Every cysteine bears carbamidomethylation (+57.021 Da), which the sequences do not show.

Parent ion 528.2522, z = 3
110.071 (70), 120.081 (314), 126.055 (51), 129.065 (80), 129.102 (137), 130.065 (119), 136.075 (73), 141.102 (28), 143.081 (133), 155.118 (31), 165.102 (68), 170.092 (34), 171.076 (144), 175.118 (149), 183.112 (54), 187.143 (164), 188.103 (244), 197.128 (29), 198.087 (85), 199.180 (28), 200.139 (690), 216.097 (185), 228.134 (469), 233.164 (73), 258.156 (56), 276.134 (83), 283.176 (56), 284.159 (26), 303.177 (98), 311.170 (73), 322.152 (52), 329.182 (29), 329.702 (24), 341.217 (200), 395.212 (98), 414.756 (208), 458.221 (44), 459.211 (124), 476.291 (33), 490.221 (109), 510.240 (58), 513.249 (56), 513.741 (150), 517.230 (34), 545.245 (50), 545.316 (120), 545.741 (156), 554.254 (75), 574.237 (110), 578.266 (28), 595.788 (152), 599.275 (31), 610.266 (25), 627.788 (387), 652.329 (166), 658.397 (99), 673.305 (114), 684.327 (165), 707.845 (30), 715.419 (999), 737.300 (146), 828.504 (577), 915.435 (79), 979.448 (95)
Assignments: 110.071 -> imm(H), 120.081 -> imm(F), 136.075 -> imm(Y), 175.118 -> y1, 188.103 -> a2, 198.087 -> b2-H2O, 216.097 -> b2, 258.156 -> y2-CH4SO, 311.170 -> b3-H2O, 322.152 -> y2, 329.182 -> b3, 395.212 -> y3-CH4SO, 458.221 -> y6-CH4SO 2+, 459.211 -> y3, 490.221 -> y6 2+, 510.240 -> y4-CH4SO, 545.245 -> y7-H2O 2+, 545.741 -> y7-NH3 2+, 554.254 -> y7 2+, 574.237 -> y4, 595.788 -> y8-CH4SO 2+, 627.788 -> y8 2+, 652.329 -> y9-CH4SO 2+, 673.305 -> y5-CH4SO, 684.327 -> y9 2+, 737.300 -> y5, 915.435 -> y6-CH4SO, 979.448 -> y6
Best hit: NTLFQK[GG]YDHM[Oxidation]R 0.99
Elemental formula: C68H103N21O21S
Calculated mass: 1581.7358 Da
Mass error: -0.7 ppm
Share of listed intensity explained: 40%
Taxon: Mus musculus
Measured neutral mass: 1581.735 Da
Specificity: one end was not made by the enzyme
Order not shown by the fragments: N1-T2

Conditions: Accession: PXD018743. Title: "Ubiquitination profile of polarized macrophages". The specimen is from Mus musculus. Experimental condition: material: macrophages; treatment: lipopolysaccharide; extract: K-ε-GG ubiquitin remnant peptide enrichment. Proteolysis was carried out with trypsin. Fragmentation was carried out by HCD, with Q Exactive as the instrument.